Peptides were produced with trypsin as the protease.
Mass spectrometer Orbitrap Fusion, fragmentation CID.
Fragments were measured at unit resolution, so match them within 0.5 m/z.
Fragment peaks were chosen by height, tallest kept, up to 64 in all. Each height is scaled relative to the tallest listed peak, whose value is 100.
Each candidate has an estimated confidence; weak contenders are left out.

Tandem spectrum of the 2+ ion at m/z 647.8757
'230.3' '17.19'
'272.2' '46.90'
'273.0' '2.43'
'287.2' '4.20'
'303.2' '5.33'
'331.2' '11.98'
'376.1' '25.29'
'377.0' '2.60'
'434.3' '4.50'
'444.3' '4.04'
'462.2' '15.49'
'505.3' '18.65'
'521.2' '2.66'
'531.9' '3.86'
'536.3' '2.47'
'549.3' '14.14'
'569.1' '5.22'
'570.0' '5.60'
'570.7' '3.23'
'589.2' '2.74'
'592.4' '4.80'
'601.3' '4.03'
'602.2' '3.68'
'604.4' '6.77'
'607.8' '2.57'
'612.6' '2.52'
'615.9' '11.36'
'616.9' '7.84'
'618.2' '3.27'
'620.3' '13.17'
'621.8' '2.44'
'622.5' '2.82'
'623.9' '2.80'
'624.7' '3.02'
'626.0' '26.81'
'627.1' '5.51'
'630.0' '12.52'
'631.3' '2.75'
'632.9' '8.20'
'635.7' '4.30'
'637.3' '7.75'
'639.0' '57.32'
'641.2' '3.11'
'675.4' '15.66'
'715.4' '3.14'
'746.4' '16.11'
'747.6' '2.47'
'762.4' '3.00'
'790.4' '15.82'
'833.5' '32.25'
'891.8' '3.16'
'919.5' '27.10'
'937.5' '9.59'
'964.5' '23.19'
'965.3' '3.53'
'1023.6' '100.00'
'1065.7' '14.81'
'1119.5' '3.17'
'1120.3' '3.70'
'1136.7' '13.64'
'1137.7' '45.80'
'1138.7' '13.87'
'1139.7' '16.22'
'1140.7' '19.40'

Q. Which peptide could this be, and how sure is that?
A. (tmt)-TMSAK(ac)EK(tmt)
Confidence: 99%

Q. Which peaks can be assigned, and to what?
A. 303.2 [a1], 331.2 [b1], 376.1 [y1], 377.0 [y1 isotope], 434.3 [a2], 444.3 [b2-H2O], 462.2 [b2], 505.3 [y2], 549.3 [b3], 592.4 [a4], 620.3 [b4], 639.0 [p-H2O++], 675.4 [y3], 746.4 [y4], 747.6 [y4 isotope], 762.4 [a5], 790.4 [b5], 833.5 [y5], 919.5 [b6], 964.5 [y6], 965.3 [y6 isotope]